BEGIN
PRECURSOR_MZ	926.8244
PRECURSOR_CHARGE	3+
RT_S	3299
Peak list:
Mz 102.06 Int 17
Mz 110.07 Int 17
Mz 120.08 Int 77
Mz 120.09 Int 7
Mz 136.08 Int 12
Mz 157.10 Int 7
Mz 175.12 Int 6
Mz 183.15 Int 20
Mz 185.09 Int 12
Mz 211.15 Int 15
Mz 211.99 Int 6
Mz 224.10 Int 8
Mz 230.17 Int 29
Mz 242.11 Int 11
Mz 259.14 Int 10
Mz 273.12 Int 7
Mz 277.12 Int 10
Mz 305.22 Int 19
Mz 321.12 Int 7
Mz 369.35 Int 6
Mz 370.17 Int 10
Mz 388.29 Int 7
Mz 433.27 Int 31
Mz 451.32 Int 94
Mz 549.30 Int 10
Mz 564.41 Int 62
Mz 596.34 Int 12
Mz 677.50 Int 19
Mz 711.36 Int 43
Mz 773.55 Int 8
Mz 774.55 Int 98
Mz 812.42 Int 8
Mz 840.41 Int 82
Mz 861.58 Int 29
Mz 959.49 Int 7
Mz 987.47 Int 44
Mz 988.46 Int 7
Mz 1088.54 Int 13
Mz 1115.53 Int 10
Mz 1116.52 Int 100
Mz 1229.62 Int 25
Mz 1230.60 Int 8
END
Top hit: [+304.2071]-QYDEFEIFDGPSGQSPLLK[+304.2071], probability 99%
Modified residues: a TMTpro tag on the N-terminus and a TMTpro tag on K19
Theoretical neutral mass: 2777.4409 Da
Mass error: +3.8 ppm
Explained intensity: 85%
Residues whose order the peaks leave open: F8-Q14
Labelled peaks: 102.06 (immonium E), 120.08 (immonium F), 136.08 (immonium Y), 157.10 (internal PS-CO), 183.15 (internal PL-CO), 185.09 (internal PS), 211.15 (internal PL), 224.10 (internal GPS-H2O), 242.11 (internal GPS), 277.12 (internal EF), 305.22 (tag ion), 370.17 (internal PSGQ), 433.27 (b1), 451.32 (y1), 564.41 (y2), 596.34 (b2), 677.50 (y3), 711.36 (b3), 774.55 (y4), 812.42 (a4), 840.41 (b4), 861.58 (y5), 987.47 (b5), 1088.54 (a6), 1116.52 (b6), 1229.62 (b7)

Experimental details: The sample was prepared from Mus musculus. Recorded for this sample: material: medial prefrontal cortex. The peptides come from proteins digested with trypsin. Spectrometer: Orbitrap Fusion Lumos.